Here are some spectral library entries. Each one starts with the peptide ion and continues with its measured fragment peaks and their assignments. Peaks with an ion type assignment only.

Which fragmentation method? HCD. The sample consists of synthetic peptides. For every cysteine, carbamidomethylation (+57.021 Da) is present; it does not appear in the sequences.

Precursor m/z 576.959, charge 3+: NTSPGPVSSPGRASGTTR
127.087 | 5% = int(PG-CO)
155.082 | 12% = int(PG)
157.097 | 4% = int(SP-CO)
169.133 | 11% = int(PV-CO)
175.119 | 11% = y(1)
185.092 | 3% = int(SP)
188.103 | 9% = a(2)
197.128 | 4% = int(PV)
198.087 | 11% = b(2)-H2O
199.071 | 15% = b(2)-NH3
216.098 | 34% = b(2)
224.103 | 5% = int(SPG-H2O)
242.113 | 2% = int(SPG)
252.135 | 2% = y(5)-H2O++
284.160 | 2% = int(PVS)
285.119 | 7% = b(3)-H2O
303.128 | 3% = b(3)
351.202 | 3% = int(PGPV)
443.230 | 3% = y(9)-NH3++
451.745 | 7% = y(9)++
476.253 | 4% = y(15)+++
495.259 | 7% = y(10)++
521.264 | 2% = y(5)
538.776 | 35% = y(11)++
588.310 | 14% = y(12)++
592.306 | 4% = y(6)
628.327 | 4% = y(13)-NH3++
636.836 | 32% = y(13)++
656.342 | 4% = y(14)-H2O++
656.837 | 4% = y(14)-NH3++
665.347 | 54% = y(14)++
704.866 | 7% = y(15)-H2O++
705.363 | 11% = y(15)-NH3++
713.873 | 100% = y(15)++
748.381 | 4% = y(16)-H2O++
757.390 | 24% = y(16)++
788.398 | 2% = y(8)-NH3
885.454 | 12% = y(9)-NH3
972.484 | 5% = y(10)-NH3
1059.518 | 11% = y(11)-NH3
1158.580 | 2% = y(12)-NH3
1312.662 | 2% = y(14)-NH3
Estimated confidence: 0.99

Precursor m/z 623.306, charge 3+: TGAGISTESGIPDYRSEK
129.102 | 3% = y(1)-H2O
131.081 | 10% = a(2)
147.113 | 3% = y(1)
159.076 | 41% = b(2)
171.076 | 3% = int(ST-H2O)
189.087 | 2% = int(ST)
212.103 | 2% = b(3)-H2O
230.113 | 15% = b(3)
258.145 | 3% = y(2)-H2O
259.142 | 3% = a(4)
269.124 | 5% = b(4)-H2O
287.135 | 21% = b(4)
341.679 | 6% = y(5)++
355.198 | 2% = int(SGIP)
372.224 | 23% = a(5)
382.208 | 3% = b(5)-H2O
400.219 | 12% = b(5)
447.719 | 39% = y(7)++
532.771 | 2% = y(9)++
576.287 | 10% = y(10)++
617.301 | 7% = precursor-H2O+++
632.293 | 3% = y(11)-NH3++
640.810 | 8% = y(11)++
682.350 | 30% = y(5)
691.332 | 17% = y(12)++
717.342 | 3% = b(8)
725.844 | 6% = y(13)-H2O++
734.849 | 92% = y(13)++
748.328 | 3% = int(PDYRSE)
791.392 | 13% = y(14)++
797.383 | 5% = y(6)
810.893 | 2% = y(15)-H2O++
819.902 | 43% = y(15)++
843.384 | 9% = b(10)-H2O
855.422 | 27% = y(16)++
861.400 | 4% = b(10)
876.424 | 4% = y(7)-H2O
883.930 | 15% = y(17)++
894.431 | 100% = y(7)
1007.515 | 2% = y(8)
1064.536 | 8% = y(9)
1151.570 | 11% = y(10)
1280.604 | 4% = y(11)
Estimated confidence: 0.99

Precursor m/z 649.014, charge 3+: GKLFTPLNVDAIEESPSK
120.081 | 17% = imm(F)
129.102 | 22% = y(1)-H2O
147.113 | 12% = y(1)
183.149 | 11% = int(PL-CO)
186.123 | 16% = b(2)
211.144 | 9% = int(PL)
214.117 | 6% = int(NV)
215.101 | 5% = int(VD)
215.137 | 5% = int(IE-CO)
243.133 | 5% = int(IE)
322.690 | 5% = b(6)++
325.188 | 12% = int(PLN)
331.197 | 39% = y(3)
395.202 | 9% = y(7)++
418.230 | 28% = y(4)
424.254 | 5% = int(PLNV)
426.234 | 6% = int(TPLN)
436.255 | 10% = b(8)++
446.276 | 14% = b(4)
485.788 | 7% = b(9)++
539.282 | 18% = int(PLNVD)
547.268 | 16% = y(5)
547.327 | 16% = b(5)
569.811 | 6% = b(11)-H2O++
610.323 | 6% = int(PLNVDA)
658.301 | 14% = y(6)-H2O
676.314 | 100% = y(6)
699.858 | 11% = y(13)++
750.378 | 5% = y(14)++
757.461 | 16% = b(7)
789.398 | 53% = y(7)
842.427 | 5% = y(8)-H2O
854.477 | 6% = b(8)-NH3
860.436 | 38% = y(8)
871.504 | 33% = b(8)
957.458 | 7% = y(9)-H2O
975.463 | 70% = y(9)
1074.538 | 11% = y(10)
1085.608 | 12% = b(10)
1156.637 | 22% = b(11)
1188.575 | 10% = y(11)
Estimated confidence: 0.99

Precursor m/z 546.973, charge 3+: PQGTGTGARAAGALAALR
175.119 | 7% = y(1)
198.124 | 8% = a(2)
226.119 | 14% = b(2)
271.176 | 2% = y(2)-NH3
283.140 | 2% = b(3)
359.239 | 1% = y(3)
430.277 | 3% = y(4)
540.970 | 2% = precursor-H2O+++
541.298 | 14% = precursor-NH3+++
543.363 | 1% = y(5)
549.334 | 5% = y(12)++
599.855 | 3% = y(13)++
628.365 | 11% = y(14)++
671.422 | 3% = y(7)
678.889 | 10% = y(15)++
698.395 | 4% = y(16)-H2O++
707.400 | 100% = y(16)++
762.423 | 5% = y(17)-H2O++
762.917 | 22% = y(17)-NH3++
771.429 | 52% = y(17)++
813.495 | 3% = y(9)
Estimated confidence: 0.99

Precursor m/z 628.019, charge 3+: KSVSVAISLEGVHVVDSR
110.071 | 79% = imm(H)
158.092 | 14% = y(1)-NH3
175.119 | 69% = y(1)
199.107 | 10% = b(2)-NH3
240.133 | 13% = int(SVA-H2O)
245.125 | 9% = y(2)-NH3
258.145 | 23% = int(SVA)
262.151 | 100% = y(2)
476.247 | 14% = y(4)
575.317 | 18% = y(5)
599.320 | 12% = y(11)++
712.377 | 23% = y(6)
811.444 | 12% = y(7)
868.462 | 26% = y(8)
997.499 | 13% = y(9)
1110.604 | 9% = y(10)
1197.626 | 26% = y(11)
Estimated confidence: 0.99